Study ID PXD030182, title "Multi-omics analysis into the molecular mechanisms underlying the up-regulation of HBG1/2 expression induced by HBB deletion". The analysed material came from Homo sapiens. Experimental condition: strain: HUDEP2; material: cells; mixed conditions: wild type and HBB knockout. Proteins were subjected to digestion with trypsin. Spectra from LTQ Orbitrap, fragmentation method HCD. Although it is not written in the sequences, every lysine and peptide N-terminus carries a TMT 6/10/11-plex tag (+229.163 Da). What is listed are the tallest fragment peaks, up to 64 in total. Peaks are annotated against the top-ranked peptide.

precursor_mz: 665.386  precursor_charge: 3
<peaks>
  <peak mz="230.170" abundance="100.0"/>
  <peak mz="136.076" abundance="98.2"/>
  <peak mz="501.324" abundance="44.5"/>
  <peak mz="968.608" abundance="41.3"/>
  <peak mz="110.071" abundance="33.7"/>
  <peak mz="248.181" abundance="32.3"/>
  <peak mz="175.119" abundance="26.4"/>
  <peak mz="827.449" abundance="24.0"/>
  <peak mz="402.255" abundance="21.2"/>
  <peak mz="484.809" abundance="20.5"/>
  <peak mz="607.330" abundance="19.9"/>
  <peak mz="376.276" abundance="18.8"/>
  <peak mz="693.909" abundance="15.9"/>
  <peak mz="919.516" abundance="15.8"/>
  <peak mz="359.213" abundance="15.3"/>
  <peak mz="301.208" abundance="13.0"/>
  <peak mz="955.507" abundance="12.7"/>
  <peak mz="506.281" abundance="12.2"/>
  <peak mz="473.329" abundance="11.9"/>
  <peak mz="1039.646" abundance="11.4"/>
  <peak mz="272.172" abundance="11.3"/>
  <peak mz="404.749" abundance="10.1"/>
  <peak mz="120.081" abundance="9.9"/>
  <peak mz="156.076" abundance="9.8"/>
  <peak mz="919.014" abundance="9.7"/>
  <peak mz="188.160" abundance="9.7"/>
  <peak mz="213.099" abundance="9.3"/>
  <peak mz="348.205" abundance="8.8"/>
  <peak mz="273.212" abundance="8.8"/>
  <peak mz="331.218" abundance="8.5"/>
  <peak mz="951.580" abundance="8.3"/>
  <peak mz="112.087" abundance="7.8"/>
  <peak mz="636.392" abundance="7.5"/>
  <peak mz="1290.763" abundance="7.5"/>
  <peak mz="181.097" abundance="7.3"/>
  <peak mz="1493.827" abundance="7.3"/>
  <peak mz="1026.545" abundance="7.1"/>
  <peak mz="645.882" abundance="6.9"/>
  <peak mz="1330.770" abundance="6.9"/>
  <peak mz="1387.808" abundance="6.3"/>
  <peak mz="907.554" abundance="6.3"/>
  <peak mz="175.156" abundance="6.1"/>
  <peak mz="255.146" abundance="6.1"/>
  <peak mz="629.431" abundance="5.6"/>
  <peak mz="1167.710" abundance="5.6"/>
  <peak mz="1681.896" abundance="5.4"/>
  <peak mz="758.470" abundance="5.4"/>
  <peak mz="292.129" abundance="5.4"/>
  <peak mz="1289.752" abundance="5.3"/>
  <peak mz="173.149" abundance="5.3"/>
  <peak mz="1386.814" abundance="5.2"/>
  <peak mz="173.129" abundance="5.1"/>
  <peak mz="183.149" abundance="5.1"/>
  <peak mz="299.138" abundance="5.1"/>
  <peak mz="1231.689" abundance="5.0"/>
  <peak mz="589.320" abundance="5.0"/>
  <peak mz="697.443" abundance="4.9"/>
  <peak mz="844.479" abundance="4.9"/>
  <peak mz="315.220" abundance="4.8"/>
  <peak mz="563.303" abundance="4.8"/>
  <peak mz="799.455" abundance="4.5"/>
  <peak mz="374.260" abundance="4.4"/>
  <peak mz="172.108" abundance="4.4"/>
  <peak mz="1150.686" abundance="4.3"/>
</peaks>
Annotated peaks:
230.170,whole tag
136.076,imm. Y
501.324,b3+
968.608,y6+
175.119,y1+
827.449,b5+
402.255,b2+
484.809,y6++
301.208,b1+
955.507,b6+
473.329,a3+
1039.646,y7+
272.172,y2+
273.212,a1+
951.580,y6-NH3+
112.087,imm. R-NH3
1493.827,y10+
1026.545,b7+
1330.770,y9+
255.146,y2-NH3+
629.431,y3+
1167.710,y8+
758.470,y4+
292.129,int. YQ
697.443,int. PLEK
315.220,y3++
799.455,a5+
374.260,a2+
1150.686,y8-NH3+
Proposed sequence: ATVYYQAPLEKPR
How sure: 99%
PTMs: only the fixed ones; Chemical formula: C87[13C]8H150N20[15N]2O24; Matched intensity: 60%; Source protein: ATPase family AAA domain-containing protein 2 (ATAD2, Q6PL18); Protein's organism: Homo sapiens; Precursor neutral mass: 1993.136 Da; Order taken from the database: P8-L9